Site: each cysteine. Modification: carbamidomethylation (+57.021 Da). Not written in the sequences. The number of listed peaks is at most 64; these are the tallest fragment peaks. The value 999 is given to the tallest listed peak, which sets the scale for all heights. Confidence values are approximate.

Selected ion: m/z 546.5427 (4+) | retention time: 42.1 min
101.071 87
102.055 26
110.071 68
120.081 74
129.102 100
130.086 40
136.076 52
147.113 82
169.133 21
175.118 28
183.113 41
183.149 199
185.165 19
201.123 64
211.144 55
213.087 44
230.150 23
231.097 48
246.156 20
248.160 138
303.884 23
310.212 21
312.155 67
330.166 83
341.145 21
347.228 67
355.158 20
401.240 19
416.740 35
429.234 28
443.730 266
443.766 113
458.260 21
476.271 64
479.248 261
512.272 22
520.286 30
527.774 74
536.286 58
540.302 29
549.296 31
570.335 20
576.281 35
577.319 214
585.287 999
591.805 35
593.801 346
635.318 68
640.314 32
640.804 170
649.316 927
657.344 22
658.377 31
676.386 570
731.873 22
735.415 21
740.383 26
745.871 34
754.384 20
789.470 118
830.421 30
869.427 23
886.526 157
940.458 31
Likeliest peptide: DRFRVPDAPDQPIVTEVTK
Confidence: 0.99
Calculated monoisotopic mass: 2182.1382 Da
Error: +1.6 ppm
Cleavages seen: 12 of 18
Precursor neutral mass: 2182.142 Da
Interpreted peaks:
147.113 → y1+
248.160 → y2+
347.228 → y3+
476.271 → y4+
577.319 → y5+
676.386 → y6+
789.470 → y7+
886.526 → y8+
443.766 → y8++
443.730 → b7++
479.248 → b8++
527.774 → b9++
585.287 → b10++
649.316 → b11++
754.384 → b13++
536.286 → b14+++
129.102 → y1-H2O+
130.086 → y1-NH3+
230.150 → y2-H2O+
458.260 → y4-H2O+
658.377 → y6-H2O+
657.344 → b5-NH3+
869.427 → b7-NH3+
940.458 → b8-NH3+
576.281 → b10-H2O++
640.314 → b11-H2O++
640.804 → b11-NH3++
745.871 → b13-NH3++
183.113 → int(VT-H2O)
183.149 → int(PI-CO)
201.123 → int(VT)
211.144 → int(PI)
213.087 → int(PD)
231.097 → int(TE)
310.212 → int(PIV)
312.155 → int(VPD)
330.166 → int(VTE)
341.145 → int(PDQ)
429.234 → int(VTEV)
540.302 → int(PIVTE)
101.071 → Imm-Q
102.055 → Imm-E
120.081 → Imm-F

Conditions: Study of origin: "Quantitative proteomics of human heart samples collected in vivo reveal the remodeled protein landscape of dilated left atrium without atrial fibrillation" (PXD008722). The sample comes from Homo sapiens. Sample conditions: material: right atrium biopsy; clinical group: mitral valve regurgitation; fraction: 9. Peptides were generated by digestion with trypsin. Tandem mass spectra were obtained on Q Exactive by means of HCD fragmentation.